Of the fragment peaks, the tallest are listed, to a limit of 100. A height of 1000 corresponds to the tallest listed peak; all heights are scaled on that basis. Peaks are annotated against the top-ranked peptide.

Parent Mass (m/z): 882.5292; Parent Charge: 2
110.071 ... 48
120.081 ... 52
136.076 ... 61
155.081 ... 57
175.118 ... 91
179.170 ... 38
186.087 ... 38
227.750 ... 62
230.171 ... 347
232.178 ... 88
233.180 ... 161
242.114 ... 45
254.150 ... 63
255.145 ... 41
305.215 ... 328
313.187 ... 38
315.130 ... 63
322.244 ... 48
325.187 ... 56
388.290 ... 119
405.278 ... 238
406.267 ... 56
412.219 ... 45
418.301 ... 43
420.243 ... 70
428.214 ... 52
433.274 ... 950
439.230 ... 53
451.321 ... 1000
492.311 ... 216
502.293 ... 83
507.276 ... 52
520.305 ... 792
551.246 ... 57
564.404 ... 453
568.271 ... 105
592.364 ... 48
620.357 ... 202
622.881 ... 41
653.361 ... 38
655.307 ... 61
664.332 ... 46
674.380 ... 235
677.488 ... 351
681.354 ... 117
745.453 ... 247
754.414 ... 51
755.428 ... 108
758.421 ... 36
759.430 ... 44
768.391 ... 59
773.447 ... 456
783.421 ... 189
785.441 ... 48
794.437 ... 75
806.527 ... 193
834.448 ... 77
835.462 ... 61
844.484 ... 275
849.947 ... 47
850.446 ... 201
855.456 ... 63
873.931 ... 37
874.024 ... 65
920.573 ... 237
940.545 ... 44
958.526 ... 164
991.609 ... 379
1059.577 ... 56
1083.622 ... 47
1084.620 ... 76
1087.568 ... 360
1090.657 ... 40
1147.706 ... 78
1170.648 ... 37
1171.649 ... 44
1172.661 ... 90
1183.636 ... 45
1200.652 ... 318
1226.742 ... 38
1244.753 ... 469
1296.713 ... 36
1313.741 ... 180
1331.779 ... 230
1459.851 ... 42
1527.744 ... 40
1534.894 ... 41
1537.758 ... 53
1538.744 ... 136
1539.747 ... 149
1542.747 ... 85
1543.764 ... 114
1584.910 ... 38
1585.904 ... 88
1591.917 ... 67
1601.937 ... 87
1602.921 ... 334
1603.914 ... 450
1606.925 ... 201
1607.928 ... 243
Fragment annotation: y1 (451.321); y2 (564.404); y3 (677.488); y4 (806.527); y5 (920.573); y6 (991.609); y8 (1147.706); y9 (1244.753); y9++ (622.881); y10 (1331.779); b1 (433.274); b2 (520.305); b4 (674.380); b5 (773.447); b6 (844.484); b7 (958.526); b8 (1087.568); b9 (1200.652); b10 (1313.741); y9-H2O (1226.742); b2-H2O (502.293); b9-NH3 (1183.636); b10-NH3 (1296.713); a1 (405.278); a2 (492.311); a5 (745.453); a8 (1059.577); a9 (1172.661); int. PG (155.081); int. AN (186.087); int. SPG (242.114); int. PGV (254.150); int. ANE (315.130); int. PGVA (325.187); int. ANEL (428.214); int. PGVAN (439.230); int. PGVANE (568.271); tag ion (305.215)
Candidate: (+304.21)-QSPGVANELLK(+304.21) (prob. 0.99)
Modified residues: a TMTpro tag on the N-terminus and a TMTpro tag on K11
Calculated monoisotopic mass: 1763.0438 Da
Error: +0.0 ppm
Bond coverage: 10 of 10
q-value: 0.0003
Species: Homo sapiens
Neutral mass: 1763.044 Da
Residues whose order the peaks leave open: none

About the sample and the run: Organism(s): Homo sapiens. Sample conditions: material: cells. The proteins underwent trypsin digestion. Fragmentation = HCD.